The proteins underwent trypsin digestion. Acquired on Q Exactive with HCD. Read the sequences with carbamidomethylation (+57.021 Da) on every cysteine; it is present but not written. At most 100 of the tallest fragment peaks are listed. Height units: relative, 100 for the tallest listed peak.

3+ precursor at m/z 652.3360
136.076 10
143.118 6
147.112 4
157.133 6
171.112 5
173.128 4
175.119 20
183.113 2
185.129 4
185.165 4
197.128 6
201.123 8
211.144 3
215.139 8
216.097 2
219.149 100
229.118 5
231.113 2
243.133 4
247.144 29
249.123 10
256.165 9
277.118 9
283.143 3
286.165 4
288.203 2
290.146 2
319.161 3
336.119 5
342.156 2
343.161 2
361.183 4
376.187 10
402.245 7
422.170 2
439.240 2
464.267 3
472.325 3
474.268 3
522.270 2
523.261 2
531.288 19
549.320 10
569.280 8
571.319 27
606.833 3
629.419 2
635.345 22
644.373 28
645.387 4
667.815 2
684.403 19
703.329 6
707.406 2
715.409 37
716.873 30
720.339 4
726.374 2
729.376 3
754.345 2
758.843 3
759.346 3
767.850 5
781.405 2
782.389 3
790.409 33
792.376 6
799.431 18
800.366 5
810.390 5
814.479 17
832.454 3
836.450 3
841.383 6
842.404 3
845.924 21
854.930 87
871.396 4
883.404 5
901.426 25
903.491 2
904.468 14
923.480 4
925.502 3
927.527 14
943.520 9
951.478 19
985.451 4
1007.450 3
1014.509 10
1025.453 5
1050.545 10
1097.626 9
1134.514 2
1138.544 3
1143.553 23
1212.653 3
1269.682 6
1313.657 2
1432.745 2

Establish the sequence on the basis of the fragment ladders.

Precursor record: m/z 652.3360 | charge 3+ | neutral mass 1953.986 Da.

y series, read from the C-terminus, starting from water plus a proton (19.018):
y1 175.119: +156.101 = R
y2 290.146: +115.027 = D
y3 361.183: +71.037 = A
y4 474.268: +113.085 = L/I
y5 571.319: +97.051 = P
y6 684.403: +113.084 = L/I
y7 799.431: +115.028 = D
y8 927.527: +128.096 = K
y10 1097.626: +170.099 = a gap consistent with A + V, or G + L/I
y11 1212.653: +115.027 = D
y12 1269.682: +57.029 = G
y13 1432.745: +163.063 = Y
What is left from the last y ion to MH+: 522.25 = a gap that this step does not resolve

In the b series, reading runs from the N-terminus and begins at a proton (1.007):
b2 247.144: +246.137 = a gap consistent with F + V
b3 376.187: +129.043 = E
b4 523.261: +147.074 = F

Putting the steps together: <gap 246.137>EFYGD<gap 170.099>KDLPLADR. This is not a full sequence. Read L as L or I.

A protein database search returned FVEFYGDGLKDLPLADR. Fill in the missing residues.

246.137 = FV (calculated 246.137)
170.099 = GL (calculated 170.106)
The whole peptide comes to 1953.984 Da, against 1953.986 measured.

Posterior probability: 99%
Annotated peaks: 136.076 -> imm(Y), 143.118 -> internal GL-CO, 157.133 -> internal LA-CO, 171.112 -> internal GL, 175.119 -> y1, 185.129 -> internal LA, 201.123 -> internal VE-CO, 211.144 -> internal LP, 219.149 -> a2, 229.118 -> internal VE, 247.144 -> b2, 249.123 -> internal EF-CO, 277.118 -> internal EF, 286.165 -> y5^2+, 290.146 -> y2, 336.119 -> internal YGD, 343.161 -> internal GDGL, 361.183 -> y3, 376.187 -> b3, 464.267 -> y8^2+, 474.268 -> y4, 523.261 -> b4, 549.320 -> y10^2+, 571.319 -> y5, 606.833 -> y11^2+, 635.345 -> y12^2+, 684.403 -> y6, 716.873 -> y13^2+, 790.409 -> y14^2+, 799.431 -> y7, 845.924 -> y15-H2O^2+, 854.930 -> y15^2+, 904.468 -> y16^2+, 927.527 -> y8, 1097.626 -> y10, 1212.653 -> y11, 1269.682 -> y12, 1432.745 -> y13